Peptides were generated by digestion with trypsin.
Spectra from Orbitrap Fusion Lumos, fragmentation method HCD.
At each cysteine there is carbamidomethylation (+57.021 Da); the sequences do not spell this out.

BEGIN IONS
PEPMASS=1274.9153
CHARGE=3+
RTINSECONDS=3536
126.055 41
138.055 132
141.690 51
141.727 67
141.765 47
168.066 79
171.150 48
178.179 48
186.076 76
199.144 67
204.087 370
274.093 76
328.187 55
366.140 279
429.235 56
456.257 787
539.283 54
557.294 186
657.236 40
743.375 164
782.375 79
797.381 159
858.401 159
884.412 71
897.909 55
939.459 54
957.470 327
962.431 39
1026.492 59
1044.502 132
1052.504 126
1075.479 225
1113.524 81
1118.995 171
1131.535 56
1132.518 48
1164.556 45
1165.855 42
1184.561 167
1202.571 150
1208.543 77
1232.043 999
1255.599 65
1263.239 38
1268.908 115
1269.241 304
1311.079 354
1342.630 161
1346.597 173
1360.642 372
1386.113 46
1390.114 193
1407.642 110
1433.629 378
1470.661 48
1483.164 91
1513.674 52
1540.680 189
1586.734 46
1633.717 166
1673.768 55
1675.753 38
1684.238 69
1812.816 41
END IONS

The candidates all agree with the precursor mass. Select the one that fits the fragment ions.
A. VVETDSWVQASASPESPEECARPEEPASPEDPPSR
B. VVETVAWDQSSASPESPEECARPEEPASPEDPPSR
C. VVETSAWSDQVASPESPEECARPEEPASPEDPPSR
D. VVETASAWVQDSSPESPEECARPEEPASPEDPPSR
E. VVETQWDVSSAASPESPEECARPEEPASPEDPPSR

E, namely VVETQWDVSSAASPESPEECARPEEPASPEDPPSR. b and y ions with a match: 26 for A, 24 for B, 24 for C, 22 for D and 35 for E.

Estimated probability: 0.99
Peaks accounted for: 1232.04 y22^2 | 456.26 y4 | 1433.63 y27^2 | 1360.64 b13 | 1311.08 y24^2 | 957.47 b8 | 1269.24 precursor-NH3^3 | 1075.48 y19^2 | 1390.11 y26^2 | 1540.68 y29^2 | 557.29 b5 | 1346.60 y25^2 | 1119.00 y20^2 | 1184.56 b11-H2O | 1633.72 y30^2 | 743.38 b6 | 1342.63 b13-H2O | 858.40 b7 | 797.38 y7 | 1202.57 b11 | 1044.50 b9 | 1052.50 y10 | 1268.91 precursor-H2O^3 | 1407.64 y13 | 1483.16 y28^2 | 1113.52 b10-H2O | 782.38 y14^2 | 1208.54 b22^2 | 884.41 y8 | 1684.24 b31^2 | 199.14 b2 | 1255.60 b12-H2O | 1026.49 b9-H2O | 429.24 b4 | 1131.54 b10 | 328.19 b3 | 1673.77 b16 | 897.91 y16^2 | 939.46 b8-H2O | 539.28 b5-H2O | 1513.67 b28^2 | 171.15 a2 | 1386.11 b25^2 | 1586.73 b15 | 1165.86 y32^3 | 962.43 y17^2